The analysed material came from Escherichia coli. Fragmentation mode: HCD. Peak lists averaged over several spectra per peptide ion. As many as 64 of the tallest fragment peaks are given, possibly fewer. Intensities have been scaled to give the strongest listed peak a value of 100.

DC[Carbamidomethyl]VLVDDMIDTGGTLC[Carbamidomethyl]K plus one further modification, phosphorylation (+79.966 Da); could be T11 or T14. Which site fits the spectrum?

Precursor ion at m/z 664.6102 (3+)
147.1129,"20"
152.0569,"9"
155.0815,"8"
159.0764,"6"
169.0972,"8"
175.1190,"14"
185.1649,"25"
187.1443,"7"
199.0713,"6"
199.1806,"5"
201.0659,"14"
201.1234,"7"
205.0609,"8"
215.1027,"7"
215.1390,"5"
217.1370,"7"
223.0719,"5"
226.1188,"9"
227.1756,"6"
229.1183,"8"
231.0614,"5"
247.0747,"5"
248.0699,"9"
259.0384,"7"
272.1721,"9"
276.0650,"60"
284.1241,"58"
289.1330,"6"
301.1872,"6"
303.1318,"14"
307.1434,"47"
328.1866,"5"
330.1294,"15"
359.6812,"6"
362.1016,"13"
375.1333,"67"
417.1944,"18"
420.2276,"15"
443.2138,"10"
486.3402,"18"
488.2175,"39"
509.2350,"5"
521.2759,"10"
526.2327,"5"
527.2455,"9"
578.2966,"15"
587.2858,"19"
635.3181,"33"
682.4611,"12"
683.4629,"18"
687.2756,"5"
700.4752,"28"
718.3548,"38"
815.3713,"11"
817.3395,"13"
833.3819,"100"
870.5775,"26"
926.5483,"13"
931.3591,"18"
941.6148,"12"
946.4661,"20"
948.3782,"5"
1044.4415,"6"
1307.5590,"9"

Localized to T11: DC[Carbamidomethyl]VLVDDMIDT[Phospho]GGTLC[Carbamidomethyl]K. y4 at 521.2759, y5 at 578.2966 and y6 at 635.3181: consistent with T11, not with T14.

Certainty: 0.99
Peak identities:
- 147.11: y1
- 159.08: internal-GT
- 187.14: internal-TL-28
- 201.12: internal-ID-28
- 215.10: internal-VD
- 215.14: internal-TL
- 229.12: internal-ID
- 231.06: internal-DD
- 247.07: internal-DM
- 248.07: a2
- 276.07: b2
- 289.13: y2-18
- 307.14: y2
- 328.19: internal-LVD
- 330.13: internal-VDD
- 359.68: y7-98(2+)
- 362.10: internal-DDM
- 375.13: b3
- 417.19: y8-98(2+)
- 420.23: y3
- 443.21: internal-LVDD
- 488.22: b4
- 521.28: y4
- 578.30: y5
- 587.29: b5
- 635.32: y6
- 718.35: y7-98
- 817.34: b7
- 833.38: y8-98
- 931.36: y8
- 946.47: y9-98
- 948.38: b8
- 1044.44: y9
- 1307.56: y12-98